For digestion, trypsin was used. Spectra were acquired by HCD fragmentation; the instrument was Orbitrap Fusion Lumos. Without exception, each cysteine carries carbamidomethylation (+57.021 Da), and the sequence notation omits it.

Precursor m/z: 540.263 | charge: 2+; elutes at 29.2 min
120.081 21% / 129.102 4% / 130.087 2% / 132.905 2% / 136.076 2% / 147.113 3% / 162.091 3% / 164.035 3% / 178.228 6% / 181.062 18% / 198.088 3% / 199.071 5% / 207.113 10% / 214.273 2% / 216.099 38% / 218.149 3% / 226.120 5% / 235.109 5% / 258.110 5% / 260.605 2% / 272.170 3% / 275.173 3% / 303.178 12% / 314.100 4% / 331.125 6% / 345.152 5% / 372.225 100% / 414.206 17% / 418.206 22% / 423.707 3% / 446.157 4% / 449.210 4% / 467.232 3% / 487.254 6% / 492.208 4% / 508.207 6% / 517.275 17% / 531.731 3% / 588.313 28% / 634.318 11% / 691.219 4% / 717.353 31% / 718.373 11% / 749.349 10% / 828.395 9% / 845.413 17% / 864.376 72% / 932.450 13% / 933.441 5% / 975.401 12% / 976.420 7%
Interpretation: FSQEAVDAGR
Confidence: 99%
Monoisotopic mass: 1078.5043 Da
Bonds covered: 7 of 9
Precursor neutral mass: 1078.511 Da
Order taken from the database: A8-R10
Fragment ions:
imm F: 120.081
a2: 207.113
b2: 235.109
y3: 303.178
b3-H2O: 345.152
y8-H2O^2+: 414.206
y4: 418.206
b4: 492.208
y5: 517.275
y6: 588.313
y7: 717.353
y8-NH3: 828.395
y8: 845.413
y9: 932.450
Another precursor seems to contribute: SQDDFDPGAK (2+, m/z 540.24): y1 147.113, b2 216.099, y2 218.149, y3 275.173, b3 331.125, y4 372.225, b4 446.157, y5 487.254, y6 634.318, y7 749.349, y8 864.376